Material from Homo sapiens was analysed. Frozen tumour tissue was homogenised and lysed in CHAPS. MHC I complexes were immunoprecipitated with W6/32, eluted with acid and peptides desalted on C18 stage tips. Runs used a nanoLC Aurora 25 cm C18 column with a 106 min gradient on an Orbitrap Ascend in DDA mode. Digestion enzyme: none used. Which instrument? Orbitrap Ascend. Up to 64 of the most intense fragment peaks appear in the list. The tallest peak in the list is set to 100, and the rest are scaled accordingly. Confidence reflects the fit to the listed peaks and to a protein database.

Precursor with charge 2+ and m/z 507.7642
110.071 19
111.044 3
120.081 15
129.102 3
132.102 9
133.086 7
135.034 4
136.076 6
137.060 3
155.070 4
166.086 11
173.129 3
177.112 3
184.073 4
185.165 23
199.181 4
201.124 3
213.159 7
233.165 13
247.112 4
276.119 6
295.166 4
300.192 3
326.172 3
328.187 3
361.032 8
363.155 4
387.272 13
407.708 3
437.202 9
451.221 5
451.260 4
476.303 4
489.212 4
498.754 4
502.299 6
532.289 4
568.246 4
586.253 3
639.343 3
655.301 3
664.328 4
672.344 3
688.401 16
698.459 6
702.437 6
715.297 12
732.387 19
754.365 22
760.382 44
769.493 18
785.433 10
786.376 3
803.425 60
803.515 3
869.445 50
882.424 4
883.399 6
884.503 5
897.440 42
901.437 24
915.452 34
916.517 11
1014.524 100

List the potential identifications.
LFDRPMHV 99%

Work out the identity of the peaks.
110.071 (immonium H), 120.081 (immonium F), 233.165 (a2), 451.221 (y7^2), 498.754 (p-18^2), 532.289 (b4), 639.343 (y5), 732.387 (a6), 754.365 (y6), 760.382 (b6), 869.445 (a7), 897.440 (b7), 901.437 (y7), 1014.524 (p)

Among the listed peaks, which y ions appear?
y5, y6 and y7.

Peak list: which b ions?
b4, b6 and b7.